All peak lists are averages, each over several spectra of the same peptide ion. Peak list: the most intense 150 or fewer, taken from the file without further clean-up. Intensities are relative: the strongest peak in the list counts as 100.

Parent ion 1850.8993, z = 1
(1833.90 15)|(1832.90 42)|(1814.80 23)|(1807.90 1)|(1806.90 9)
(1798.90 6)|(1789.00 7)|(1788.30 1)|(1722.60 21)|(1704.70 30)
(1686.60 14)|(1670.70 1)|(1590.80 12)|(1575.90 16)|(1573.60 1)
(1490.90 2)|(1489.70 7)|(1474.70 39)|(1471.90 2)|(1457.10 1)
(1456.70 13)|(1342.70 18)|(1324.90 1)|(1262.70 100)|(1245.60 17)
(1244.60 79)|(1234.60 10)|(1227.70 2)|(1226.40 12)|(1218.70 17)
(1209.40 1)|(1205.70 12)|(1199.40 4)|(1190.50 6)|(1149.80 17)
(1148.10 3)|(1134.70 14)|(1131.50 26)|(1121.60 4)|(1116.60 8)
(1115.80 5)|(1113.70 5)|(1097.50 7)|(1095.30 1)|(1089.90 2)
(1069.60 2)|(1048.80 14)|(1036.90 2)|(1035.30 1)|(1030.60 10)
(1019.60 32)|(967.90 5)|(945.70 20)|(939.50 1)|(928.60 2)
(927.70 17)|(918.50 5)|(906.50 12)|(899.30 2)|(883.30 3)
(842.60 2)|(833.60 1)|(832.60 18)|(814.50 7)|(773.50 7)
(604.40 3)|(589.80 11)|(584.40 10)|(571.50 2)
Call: LFTFHADICTLPDTEK
Estimated probability: 0.99
Lower-ranked matches: none close
Chemical formula: C84H127N19O26S | Explained intensity: 71% | Source protein: Albumin (ALB, P02769) | Position in protein: 529-544 | Species: Bos taurus | Stretches of unproven order: L1-F2, P12-D13
Assignments:
- b7-H2O, 814.50
- b7, 832.60
- b7 13C, 833.60
- y8, 906.50
- b8-H2O, 927.70
- b8-H2O 13C, 928.60
- b8, 945.70
- y9, 1019.60
- b9-H2O, 1030.60
- b9, 1048.80
- b10-H2O, 1131.50
- y10, 1134.70
- b10, 1149.80
- y11, 1205.70
- a11, 1234.60
- b11-H2O, 1244.60
- b11-H2O 13C, 1245.60
- b11, 1262.70
- y12, 1342.70
- b13-H2O, 1456.70
- b13, 1474.70
- y13, 1489.70
- b14, 1575.90
- y14, 1590.80
- b15, 1704.70
- precursor-H2O, 1832.90

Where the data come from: Organism(s): Bos taurus. Acquired with CID fragmentation. Low-resolution MS/MS; allow 0.5 m/z on fragment masses.